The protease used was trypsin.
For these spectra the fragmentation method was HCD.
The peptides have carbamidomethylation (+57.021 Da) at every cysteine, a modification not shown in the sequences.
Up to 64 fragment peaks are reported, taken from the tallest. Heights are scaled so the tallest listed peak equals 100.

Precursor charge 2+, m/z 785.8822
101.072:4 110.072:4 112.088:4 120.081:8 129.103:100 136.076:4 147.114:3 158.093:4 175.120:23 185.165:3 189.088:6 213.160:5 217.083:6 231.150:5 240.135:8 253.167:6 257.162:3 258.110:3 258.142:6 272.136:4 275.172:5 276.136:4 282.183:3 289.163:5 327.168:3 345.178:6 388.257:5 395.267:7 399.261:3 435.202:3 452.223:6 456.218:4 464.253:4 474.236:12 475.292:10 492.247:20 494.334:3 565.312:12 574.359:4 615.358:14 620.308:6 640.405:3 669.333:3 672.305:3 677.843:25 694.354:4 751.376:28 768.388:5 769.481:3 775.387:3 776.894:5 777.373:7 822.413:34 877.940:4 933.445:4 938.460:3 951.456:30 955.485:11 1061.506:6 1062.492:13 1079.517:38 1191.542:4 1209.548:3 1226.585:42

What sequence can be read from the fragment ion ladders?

The precursor is at m/z 785.8822, its charge is 2+, and its neutral mass is 1569.750 Da.

In the y series, reading runs from the C-terminus and begins at water plus a proton (19.018):
y1 175.120: +156.102 = R
y2 289.163: +114.043 = N
y3 452.223: +163.060 = Y
y4 565.312: +113.089 = L/I
y5 694.354: +129.042 = E
y6 751.376: +57.022 = G
y7 822.413: +71.037 = A
y8 951.456: +129.043 = E
y9 1079.517: +128.061 = Q
y10 1226.585: +147.068 = F
Subtracting the last y ion from MH+: 344.17 = an unresolved gap

The b ions, taken from the N-terminus, build up from a proton (1.007):
b2 217.083: +216.076 = possibly D + T, or E + S (order not shown)
b3 345.178: +128.095 = K
b4 492.247: +147.069 = F
b5 620.308: +128.061 = Q

Reading, N- to C-terminus: [216.076 Da]KFQEAGELYNR (unresolved stretches are given as masses). Read L as L or I.

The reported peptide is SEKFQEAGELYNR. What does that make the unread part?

Gap 216.076 -> SE (216.075)
Total: 1569.742 Da calculated, 1569.750 Da from the precursor.

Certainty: 0.99
Peaks accounted for:
| m/z | ion |
|---|---|
| 175.12 | y1 |
| 289.16 | y2 |
| 452.22 | y3 |
| 565.31 | y4 |
| 694.35 | y5 |
| 751.38 | y6 |
| 822.41 | y7 |
| 951.46 | y8 |
| 1079.52 | y9 |
| 1226.59 | y10 |
| 677.84 | y11++ |
| 217.08 | b2 |
| 345.18 | b3 |
| 492.25 | b4 |
| 620.31 | b5 |
| 158.09 | y1-NH3 |
| 272.14 | y2-NH3 |
| 435.20 | y3-NH3 |
| 933.45 | y8-H2O |
| 1061.51 | y9-H2O |
| 1062.49 | y9-NH3 |
| 1209.55 | y10-NH3 |
| 669.33 | y11-NH3++ |
| 327.17 | b3-H2O |
| 474.24 | b4-H2O |
| 189.09 | a2 |
| 464.25 | a4 |
| 777.37 | parent-NH3++ |
| 258.11 | int(QE) |
| 276.14 | int(FQ) |
| 101.07 | Imm-Q |
| 112.09 | Imm-R-NH3 |
| 120.08 | Imm-F |
| 136.08 | Imm-Y |